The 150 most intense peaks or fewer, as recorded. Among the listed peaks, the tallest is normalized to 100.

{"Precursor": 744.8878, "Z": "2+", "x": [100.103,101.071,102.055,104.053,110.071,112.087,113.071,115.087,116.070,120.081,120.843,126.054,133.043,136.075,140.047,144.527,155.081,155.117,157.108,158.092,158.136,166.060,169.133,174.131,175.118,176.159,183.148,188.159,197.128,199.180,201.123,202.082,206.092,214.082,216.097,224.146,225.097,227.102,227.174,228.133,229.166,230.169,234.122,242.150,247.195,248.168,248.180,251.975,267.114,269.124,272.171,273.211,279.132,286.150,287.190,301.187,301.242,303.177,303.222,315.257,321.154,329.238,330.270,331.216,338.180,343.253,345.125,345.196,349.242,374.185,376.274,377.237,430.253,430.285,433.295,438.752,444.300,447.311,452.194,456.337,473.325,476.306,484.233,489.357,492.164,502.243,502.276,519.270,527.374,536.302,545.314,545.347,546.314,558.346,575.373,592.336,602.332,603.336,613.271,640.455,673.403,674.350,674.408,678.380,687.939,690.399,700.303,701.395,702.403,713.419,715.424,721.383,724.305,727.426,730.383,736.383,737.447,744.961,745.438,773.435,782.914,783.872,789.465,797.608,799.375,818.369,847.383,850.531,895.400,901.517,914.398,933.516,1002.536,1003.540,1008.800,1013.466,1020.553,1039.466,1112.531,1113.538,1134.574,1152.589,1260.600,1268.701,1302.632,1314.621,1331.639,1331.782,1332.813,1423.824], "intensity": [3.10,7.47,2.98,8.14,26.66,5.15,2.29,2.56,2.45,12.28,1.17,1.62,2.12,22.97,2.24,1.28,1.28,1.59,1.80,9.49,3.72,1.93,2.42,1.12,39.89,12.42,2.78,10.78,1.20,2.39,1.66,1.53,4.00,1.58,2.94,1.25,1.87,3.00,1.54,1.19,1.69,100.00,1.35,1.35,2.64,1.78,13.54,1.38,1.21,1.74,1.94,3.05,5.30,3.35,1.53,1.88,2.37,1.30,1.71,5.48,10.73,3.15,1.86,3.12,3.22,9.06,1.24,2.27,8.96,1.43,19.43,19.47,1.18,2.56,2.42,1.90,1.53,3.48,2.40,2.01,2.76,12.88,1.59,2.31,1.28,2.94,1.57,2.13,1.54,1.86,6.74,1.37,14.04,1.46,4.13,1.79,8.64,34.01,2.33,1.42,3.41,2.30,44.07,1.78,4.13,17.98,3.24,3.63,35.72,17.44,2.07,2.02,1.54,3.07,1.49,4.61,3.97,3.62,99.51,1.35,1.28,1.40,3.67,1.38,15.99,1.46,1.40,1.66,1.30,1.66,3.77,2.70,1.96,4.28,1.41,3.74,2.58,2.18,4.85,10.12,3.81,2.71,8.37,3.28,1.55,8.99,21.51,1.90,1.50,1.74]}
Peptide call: [+229.1629]-FVVDVSGSMYR (confidence 0.99)
Mods: a TMT 6/10/11-plex tag on the N-terminus; Chemical formula: C64[13C]4H106N15[15N]O19S; Calculated mass: 1487.7645 Da; Precursor error: -2.3 ppm; Intensity explained: 34%; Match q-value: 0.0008; From protein: VWFA domain-containing protein (NEMVEDRAFT_v1g44368, A7T4U2); Precursor neutral mass: 1487.761 Da; Order not fixed by the main ion series: none
Fragment ions: 104.053 imm(M), 112.087 imm(R-NH3), 120.081 imm(F), 136.075 imm(Y), 157.108 y1-H2O, 158.092 y1-NH3, 175.118 y1, 230.169 cleaved tag, 321.154 y2-NH3, 338.180 y2, 349.242 a1, 377.237 b1, 452.194 y3-NH3, 476.306 b2, 575.373 b3, 613.271 y5, 690.399 b4, 700.303 y6, 736.383 precursor-NH3 2+, 789.465 b5, 799.375 y7, 914.398 y8, 933.516 b7, 1002.536 b8-H2O, 1013.466 y9, 1020.553 b8, 1112.531 y10

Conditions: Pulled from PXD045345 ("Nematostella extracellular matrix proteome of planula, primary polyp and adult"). Material from Nematostella vectensis was analysed. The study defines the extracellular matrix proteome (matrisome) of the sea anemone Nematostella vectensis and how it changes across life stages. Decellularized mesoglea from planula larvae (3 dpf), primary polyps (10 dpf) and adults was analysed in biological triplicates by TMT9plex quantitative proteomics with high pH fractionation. Sample details: material: decellularized mesoglea (extracellular matrix). The protease here was trypsin. The spectra were recorded on Q Exactive.